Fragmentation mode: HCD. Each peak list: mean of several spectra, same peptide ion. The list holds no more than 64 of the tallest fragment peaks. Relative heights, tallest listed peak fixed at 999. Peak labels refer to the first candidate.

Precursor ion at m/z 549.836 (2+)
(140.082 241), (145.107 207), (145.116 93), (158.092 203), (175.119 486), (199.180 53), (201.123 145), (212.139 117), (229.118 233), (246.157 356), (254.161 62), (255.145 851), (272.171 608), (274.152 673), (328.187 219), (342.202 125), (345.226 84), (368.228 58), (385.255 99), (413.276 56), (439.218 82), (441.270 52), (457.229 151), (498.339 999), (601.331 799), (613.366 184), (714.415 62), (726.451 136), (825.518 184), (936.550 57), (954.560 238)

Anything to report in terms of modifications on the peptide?
Yes: an iTRAQ 4-plex tag on the N-terminus.

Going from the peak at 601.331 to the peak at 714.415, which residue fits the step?
Subtraction gives 113.084, which matches the residue mass of leucine or isoleucine (L/I) (113.084).

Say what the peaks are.
175.119: y1+ +R, 272.171: y2+ +P, 385.255: y3+ +I, 498.339: y4+ +I, 613.366: y5+ +D, 726.451: y6+ +I, 825.518: y7+ +V, 274.152: b1+ +(itraq4)-E, 601.331: b4+ +VID, 714.415: b5+ +I, 158.092: y1-NH3+, 254.161: y2-H2O+, 255.145: y2-NH3+, 368.228: y3-NH3+, 246.157: a1+, 345.226: a2+, 201.123: int. ID-CO, 229.118: int. ID, 328.187: int. VID, 342.202: int. IDI, 441.270: int. VIDI, 145.107: whole tag

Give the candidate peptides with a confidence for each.
(itraq4)-EVIDIIPR - 99%

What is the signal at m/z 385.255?
You are looking at y3+ at m/z 385.255, which corresponds to the last 3 residues (IPR), charge 1+.

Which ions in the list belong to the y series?
y1, y2, y3, y4, y5, y6 and y7.

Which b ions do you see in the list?
b1, b4 and b5.

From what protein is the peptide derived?
Cytochrome f (petA, P56771), residues 237 to 244.